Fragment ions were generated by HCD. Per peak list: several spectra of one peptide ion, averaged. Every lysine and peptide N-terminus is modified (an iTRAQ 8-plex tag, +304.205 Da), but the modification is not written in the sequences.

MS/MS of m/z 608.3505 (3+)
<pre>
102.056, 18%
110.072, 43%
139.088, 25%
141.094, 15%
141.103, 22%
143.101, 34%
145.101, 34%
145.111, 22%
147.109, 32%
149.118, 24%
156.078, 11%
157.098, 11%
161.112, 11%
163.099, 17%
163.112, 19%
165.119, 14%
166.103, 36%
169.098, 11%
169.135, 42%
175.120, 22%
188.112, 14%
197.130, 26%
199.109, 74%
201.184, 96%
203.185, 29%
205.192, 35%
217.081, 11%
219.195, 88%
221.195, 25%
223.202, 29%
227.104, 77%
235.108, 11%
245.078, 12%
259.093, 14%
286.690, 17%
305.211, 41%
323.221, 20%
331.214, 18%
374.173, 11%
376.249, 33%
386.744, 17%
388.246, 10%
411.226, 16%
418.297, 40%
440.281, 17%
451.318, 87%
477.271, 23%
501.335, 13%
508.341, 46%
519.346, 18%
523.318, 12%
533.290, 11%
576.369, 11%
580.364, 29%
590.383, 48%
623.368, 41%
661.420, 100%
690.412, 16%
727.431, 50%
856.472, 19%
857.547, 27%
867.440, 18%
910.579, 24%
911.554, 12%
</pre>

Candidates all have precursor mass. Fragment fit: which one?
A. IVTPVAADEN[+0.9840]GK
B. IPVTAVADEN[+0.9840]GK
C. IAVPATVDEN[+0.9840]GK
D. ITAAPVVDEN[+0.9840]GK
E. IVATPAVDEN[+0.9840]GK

Choice D (ITAAPVVDEN[+0.9840]GK). In terms of matched b and y ions, the counts are 5 for A, 5 for B, 6 for C, 10 for D and 6 for E.

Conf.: 99%
Fragment assignments: 102.056 -> imm. E | 305.211 -> tag ion | 411.226 -> int. PVVD | 418.297 -> b1 | 451.318 -> y1 | 501.335 -> b2-H2O | 508.341 -> y2 | 519.346 -> b2 | 533.290 -> y7++ | 590.383 -> b3 | 623.368 -> y3 | 661.420 -> b4 | 857.547 -> b6 | 867.440 -> y5